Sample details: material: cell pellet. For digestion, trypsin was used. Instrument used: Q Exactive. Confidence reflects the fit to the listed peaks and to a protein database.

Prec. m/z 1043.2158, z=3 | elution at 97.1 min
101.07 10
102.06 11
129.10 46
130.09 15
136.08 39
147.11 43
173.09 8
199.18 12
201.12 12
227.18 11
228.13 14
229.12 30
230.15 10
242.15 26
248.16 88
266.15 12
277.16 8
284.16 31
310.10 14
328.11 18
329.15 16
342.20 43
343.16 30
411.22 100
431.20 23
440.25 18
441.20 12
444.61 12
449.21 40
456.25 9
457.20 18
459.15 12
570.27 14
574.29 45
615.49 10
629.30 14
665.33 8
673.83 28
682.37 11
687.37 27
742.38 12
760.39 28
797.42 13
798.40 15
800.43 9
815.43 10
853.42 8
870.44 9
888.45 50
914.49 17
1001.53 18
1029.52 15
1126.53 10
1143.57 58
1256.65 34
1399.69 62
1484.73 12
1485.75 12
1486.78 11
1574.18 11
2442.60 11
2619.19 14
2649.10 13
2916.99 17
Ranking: {"VTTM(+15.99)PTIQLEDTALIDLINDVQLYYTK": "99%"}
Formula: C140H227N31O47S; Theoretical neutral mass: 3126.6046 Da; Precursor error: +6.7 ppm; Share of listed intensity explained: 81%; Bond coverage: 15 of 26; Measured neutral mass: 3126.626 Da
Ions assigned:
- y1, 147.11
- y2, 248.16
- y3, 411.22
- y4, 574.29
- y5, 687.37
- y6, 815.43
- y7, 914.49
- y8, 1029.52
- y9, 1143.57
- y10, 1256.65
- b2, 201.12
- b4, 449.21
- b7, 760.39
- b8, 888.45
- b9, 1001.53
- y1-H2O, 129.10
- y1-NH3, 130.09
- y2-H2O, 230.15
- y6-H2O, 797.42
- y6-NH3, 798.40
- y9-NH3, 1126.53
- b3-H2O, 284.16
- b4-H2O, 431.20
- b6-H2O, 629.30
- b7-H2O, 742.38
- b8-H2O, 870.44
- b13-H2O, 1399.69
- internal TA, 173.09
- internal LI-CO, 199.18
- internal LI, 227.18
- internal IN, 228.13
- internal ID, 229.12
- internal IQ, 242.15
- internal LY, 277.16
- internal NDV, 329.15
- internal LID, 342.20
- internal IND, 343.16
- internal PTIQ, 440.25
- internal DLIN, 456.25
- internal NDVQ, 457.20
- imm(Q), 101.07
- imm(E), 102.06
- imm(Y), 136.08